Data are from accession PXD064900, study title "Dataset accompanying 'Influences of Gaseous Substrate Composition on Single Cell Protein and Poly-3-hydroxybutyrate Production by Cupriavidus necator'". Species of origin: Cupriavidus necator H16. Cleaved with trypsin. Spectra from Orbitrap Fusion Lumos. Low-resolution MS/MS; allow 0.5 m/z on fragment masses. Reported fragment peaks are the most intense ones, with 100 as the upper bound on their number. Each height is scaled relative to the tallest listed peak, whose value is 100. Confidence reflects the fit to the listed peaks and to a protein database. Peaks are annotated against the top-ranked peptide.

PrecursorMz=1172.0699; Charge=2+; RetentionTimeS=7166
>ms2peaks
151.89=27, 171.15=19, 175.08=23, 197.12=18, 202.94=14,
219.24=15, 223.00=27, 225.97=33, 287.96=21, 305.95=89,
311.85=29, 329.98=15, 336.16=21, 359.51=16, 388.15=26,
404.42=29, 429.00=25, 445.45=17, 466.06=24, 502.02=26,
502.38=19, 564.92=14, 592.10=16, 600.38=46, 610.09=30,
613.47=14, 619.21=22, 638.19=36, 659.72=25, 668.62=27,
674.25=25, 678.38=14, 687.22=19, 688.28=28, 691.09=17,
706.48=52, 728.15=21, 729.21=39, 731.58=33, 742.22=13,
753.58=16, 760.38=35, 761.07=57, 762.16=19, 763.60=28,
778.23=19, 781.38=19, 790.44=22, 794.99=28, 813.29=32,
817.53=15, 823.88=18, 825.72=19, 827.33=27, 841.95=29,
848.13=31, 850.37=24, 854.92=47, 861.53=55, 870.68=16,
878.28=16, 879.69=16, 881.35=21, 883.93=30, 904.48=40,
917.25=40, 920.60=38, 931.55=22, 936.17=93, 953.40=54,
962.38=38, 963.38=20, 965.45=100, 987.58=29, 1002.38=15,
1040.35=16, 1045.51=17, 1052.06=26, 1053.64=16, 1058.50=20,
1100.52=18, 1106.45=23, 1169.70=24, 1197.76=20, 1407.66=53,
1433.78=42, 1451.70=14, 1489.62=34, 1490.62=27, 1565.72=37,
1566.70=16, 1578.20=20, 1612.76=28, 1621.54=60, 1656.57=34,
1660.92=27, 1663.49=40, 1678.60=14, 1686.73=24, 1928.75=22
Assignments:
y_1+ 175.08
y_2+ 287.96
y_5+ 600.38
y_6+ 687.22
y_12+ 1407.66
y_14+ 1565.72
y_15+ 1678.60
y_17+ 1928.75
y_17++ 965.45
b_5+ 502.02
b_7+ 778.23
b_9+ 936.17
b_15+ 1656.57
y_9-H2O+ 1058.50
b_7-H2O+ 760.38
y_14+ iso1 1566.70
ID: SPETSYLASTDDIYISPSQIR
Certainty: 0.98
Elemental formula: C102H159N25O38
Theoretical neutral mass: 2342.1278 Da
Mass error: -1.1 ppm
Explained intensity: 21%
Species: Cupriavidus necator
Neutral mass: 2342.125 Da